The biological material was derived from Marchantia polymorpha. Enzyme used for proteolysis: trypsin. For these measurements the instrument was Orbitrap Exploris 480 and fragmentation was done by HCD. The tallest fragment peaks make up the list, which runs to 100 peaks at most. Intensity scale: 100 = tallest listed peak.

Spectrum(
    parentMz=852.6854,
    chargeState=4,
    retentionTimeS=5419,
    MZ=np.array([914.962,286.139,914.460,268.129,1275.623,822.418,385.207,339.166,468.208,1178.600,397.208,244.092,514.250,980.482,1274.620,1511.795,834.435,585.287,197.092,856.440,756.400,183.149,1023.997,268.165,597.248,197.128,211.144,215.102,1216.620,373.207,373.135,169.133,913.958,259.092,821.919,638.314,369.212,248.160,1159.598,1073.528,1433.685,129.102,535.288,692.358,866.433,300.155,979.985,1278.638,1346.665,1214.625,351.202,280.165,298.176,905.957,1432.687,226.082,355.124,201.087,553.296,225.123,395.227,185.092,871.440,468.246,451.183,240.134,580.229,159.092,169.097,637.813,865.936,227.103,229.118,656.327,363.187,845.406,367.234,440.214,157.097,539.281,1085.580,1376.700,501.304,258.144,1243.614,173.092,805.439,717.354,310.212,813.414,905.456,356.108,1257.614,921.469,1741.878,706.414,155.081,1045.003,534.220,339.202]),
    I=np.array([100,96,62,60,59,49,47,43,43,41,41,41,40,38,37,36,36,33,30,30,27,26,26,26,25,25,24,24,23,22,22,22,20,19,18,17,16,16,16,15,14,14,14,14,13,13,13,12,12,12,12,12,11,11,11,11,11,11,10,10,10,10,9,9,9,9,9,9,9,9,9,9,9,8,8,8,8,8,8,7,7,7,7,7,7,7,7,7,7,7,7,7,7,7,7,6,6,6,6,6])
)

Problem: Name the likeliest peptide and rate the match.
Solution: (ac)-ATAVEAAPVAEPIVSMSTEPTVETKPEEKPEK, 99%

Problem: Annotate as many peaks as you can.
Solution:
129.102 y1-H2O+
155.081 int TA-H2O
169.097 int AP
169.133 int PV-CO
173.092 int TA
183.149 int PI-CO
197.092 b2-H2O+
197.128 int PV
201.087 int EA
211.144 int PI
215.102 b2+
227.103 int EP
229.118 int VE
240.134 int AAP
258.144 a3+
259.092 int EE
268.129 b3-H2O+
268.165 int APV
280.165 int PTV-H2O
286.139 b3+
298.176 int PTV
300.155 int AVE
310.212 int PIV
339.202 int AAPV
373.207 y3+
385.207 b4+
397.208 int PVAE
501.304 y4+
514.250 b5+
585.287 b6+
638.314 b7-H2O+
656.327 b7+
756.400 y13++
834.435 b9-H2O+
856.440 y7+
871.440 y15++
905.957 y16-H2O++
914.962 y16++
980.482 y17++
1023.997 y18++
1073.528 y19++
1085.580 y9+
1178.600 y21++
1214.625 y10+
1278.638 y23++
1376.700 y25++
1511.795 y13+
1741.878 y15+

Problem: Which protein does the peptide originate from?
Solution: H15 domain-containing protein (AXG93_1855s1010, A0A176VLP1), residues 2 to 33.

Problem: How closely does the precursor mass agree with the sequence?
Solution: From the calculated m/z, 852.6839, an error of +1.7 ppm follows.

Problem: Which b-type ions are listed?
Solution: b2, b3, b4, b5, b6 and b7.

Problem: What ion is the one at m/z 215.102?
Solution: You are looking at b2+ at m/z 215.102, which corresponds to the first 2 residues (AT), charge 1+.